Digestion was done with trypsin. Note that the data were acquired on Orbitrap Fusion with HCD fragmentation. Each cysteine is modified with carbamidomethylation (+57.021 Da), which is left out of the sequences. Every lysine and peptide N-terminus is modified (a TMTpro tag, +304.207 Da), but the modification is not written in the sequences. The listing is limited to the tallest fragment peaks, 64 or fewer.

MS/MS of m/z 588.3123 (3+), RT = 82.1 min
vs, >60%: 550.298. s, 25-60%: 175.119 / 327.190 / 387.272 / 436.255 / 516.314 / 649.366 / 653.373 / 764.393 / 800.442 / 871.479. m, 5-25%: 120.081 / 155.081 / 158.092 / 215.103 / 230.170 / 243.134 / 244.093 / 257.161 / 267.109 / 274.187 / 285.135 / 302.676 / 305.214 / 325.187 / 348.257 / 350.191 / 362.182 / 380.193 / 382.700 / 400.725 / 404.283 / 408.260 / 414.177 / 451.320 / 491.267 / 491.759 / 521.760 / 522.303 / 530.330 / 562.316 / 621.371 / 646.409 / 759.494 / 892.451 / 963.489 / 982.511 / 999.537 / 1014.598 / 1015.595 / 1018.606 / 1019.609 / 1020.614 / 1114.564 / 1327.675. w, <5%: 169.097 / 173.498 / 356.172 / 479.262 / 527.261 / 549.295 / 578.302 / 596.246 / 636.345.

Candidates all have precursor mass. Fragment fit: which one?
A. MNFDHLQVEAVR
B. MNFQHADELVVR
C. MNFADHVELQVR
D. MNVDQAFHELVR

MNVDQAFHELVR, labeled D.

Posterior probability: 0.99
Identified fragments: F immonium (120.081); y_1-17 (158.092); y_1 (175.119); int. VD (215.103); int. EL (243.134); int. DQ (244.093); y_2-17 (257.161); int. HE (267.109); y_2 (274.187); int. FH (285.135); tag ion (305.214); y_5^2 (327.190); int. AFH (356.172); int. HEL-18 (362.182); int. HEL (380.193); y_3 (387.272); y_6^2 (400.725); a_1 (408.260); int. FHE (414.177); b_1 (436.255); int. HELV (479.262); y_8-18^2 (491.267); y_8-17^2 (491.759); y_4 (516.314); a_2 (522.303); int. FHEL (527.261); b_2 (550.298); a_3 (621.371); y_5-17 (636.345); b_3 (649.366); y_5 (653.373); b_4 (764.393); y_6 (800.442); y_7 (871.479); b_5 (892.451); b_6 (963.489); y_8-17 (982.511); y_8 (999.537); y_9 (1114.564); y_11 (1327.675)